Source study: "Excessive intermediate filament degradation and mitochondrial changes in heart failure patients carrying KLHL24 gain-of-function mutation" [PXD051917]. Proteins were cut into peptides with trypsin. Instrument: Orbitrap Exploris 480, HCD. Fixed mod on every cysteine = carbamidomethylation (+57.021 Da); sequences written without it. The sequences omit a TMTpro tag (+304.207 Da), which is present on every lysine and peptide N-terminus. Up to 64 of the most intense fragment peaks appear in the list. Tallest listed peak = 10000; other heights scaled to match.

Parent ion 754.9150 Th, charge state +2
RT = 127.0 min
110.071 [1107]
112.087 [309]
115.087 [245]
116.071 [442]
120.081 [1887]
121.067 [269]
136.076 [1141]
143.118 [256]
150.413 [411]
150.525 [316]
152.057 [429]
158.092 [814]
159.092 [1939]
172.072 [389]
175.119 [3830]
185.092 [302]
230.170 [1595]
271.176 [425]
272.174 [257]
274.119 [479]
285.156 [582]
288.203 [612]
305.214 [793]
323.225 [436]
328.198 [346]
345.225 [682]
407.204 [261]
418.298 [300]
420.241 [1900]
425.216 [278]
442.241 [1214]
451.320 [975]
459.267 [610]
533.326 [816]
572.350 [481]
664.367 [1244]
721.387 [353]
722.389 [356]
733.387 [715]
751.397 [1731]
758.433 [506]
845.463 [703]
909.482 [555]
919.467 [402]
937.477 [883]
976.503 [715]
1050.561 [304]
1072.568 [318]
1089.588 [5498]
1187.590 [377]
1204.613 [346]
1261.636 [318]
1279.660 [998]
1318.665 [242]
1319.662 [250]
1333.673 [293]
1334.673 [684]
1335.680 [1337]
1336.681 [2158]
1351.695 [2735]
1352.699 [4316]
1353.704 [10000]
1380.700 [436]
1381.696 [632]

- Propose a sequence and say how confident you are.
  - DLMSWINGIR, probability 99%

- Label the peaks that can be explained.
  1089.588 [y9] | 175.119 [y1] | 159.092 [imm W] | 420.241 [b1] | 751.397 [b4] | 664.367 [b3] | 442.241 [y4-NH3] | 937.477 [b5] | 533.326 [b2] | 158.092 [y1-NH3] | 305.214 [intact tag] | 733.387 [b4-H2O] | 976.503 [y8] | 845.463 [y7] | 345.225 [y3] | 288.203 [y2] | 459.267 [y4] | 285.156 [internal ING] | 909.482 [a5] | 758.433 [y6] | 572.350 [y5] | 274.119 [internal SW] | 271.176 [y2-NH3] | 919.467 [b5-H2O] | 172.072 [internal NG] | 328.198 [y3-NH3] | 1072.568 [y9-NH3] | 112.087 [imm R-NH3] | 1050.561 [b6]

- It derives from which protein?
  Spectrin alpha chain, non-erythrocytic 1 (SPTAN1, Q13813), residues 1350 to 1359.

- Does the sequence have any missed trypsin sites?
  There are none.

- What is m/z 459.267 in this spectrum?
  Identity of m/z 459.267: y4 - the last 4 residues (NGIR), charge 1+.

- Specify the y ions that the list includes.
  y1, y2, y3, y4, y5, y6, y7, y8 and y9.